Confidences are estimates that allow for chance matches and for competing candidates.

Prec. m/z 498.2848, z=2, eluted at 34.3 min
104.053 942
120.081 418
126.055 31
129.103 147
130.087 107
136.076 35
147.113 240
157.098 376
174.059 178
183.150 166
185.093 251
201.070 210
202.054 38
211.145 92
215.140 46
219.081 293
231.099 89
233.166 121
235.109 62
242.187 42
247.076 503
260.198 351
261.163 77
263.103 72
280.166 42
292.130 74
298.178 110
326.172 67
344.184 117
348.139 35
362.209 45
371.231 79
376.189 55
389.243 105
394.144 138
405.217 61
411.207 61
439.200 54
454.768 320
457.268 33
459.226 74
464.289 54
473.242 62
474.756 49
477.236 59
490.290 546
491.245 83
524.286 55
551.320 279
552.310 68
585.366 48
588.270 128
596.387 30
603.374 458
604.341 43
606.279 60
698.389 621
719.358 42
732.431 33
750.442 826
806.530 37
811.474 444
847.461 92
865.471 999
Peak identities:
147.113,y1
260.198,y2
464.289,y4
551.320,y5
698.389,y6
811.474,y7
454.768,y8^2+
185.093,b2
298.178,b3
129.103,y1-H2O
130.087,y1-NH3
242.187,y2-H2O
280.166,b3-H2O
157.098,a2
292.130,int FSG
405.217,int LFSG
439.200,int FSGF
120.081,F immonium
Peptide call: SPLFSGFIK
Confidence: 99%
PTMs: none | Share of listed intensity explained: 35% | Bonds covered: 7 of 8 | Source protein: tRNA uridine 5-carboxymethylaminomethyl modification enzyme MnmG (mnmG, A0A1M6D2K8) | Protein positions: 262-270 | Order taken from the database: G6-F7
Looks chimeric with: MDFLTELK [z=2] - b2 247.076, y3 389.243, b3 394.144, y4 490.290, y5 603.374, y6 750.442, y7 865.471

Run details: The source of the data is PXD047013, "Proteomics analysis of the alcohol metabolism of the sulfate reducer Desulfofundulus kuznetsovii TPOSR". The sample was taken from Desulfofundulus sp. TPOSR. The sample: strain: TPOSR (DSM 110707); genome: GCF_011393055.1; material: cells; treatment: lactate (20 mM) as electron donor; time: mid-exponential phase. Protease: trypsin. MS instrument: Orbitrap Exploris 480 | fragmentation: HCD.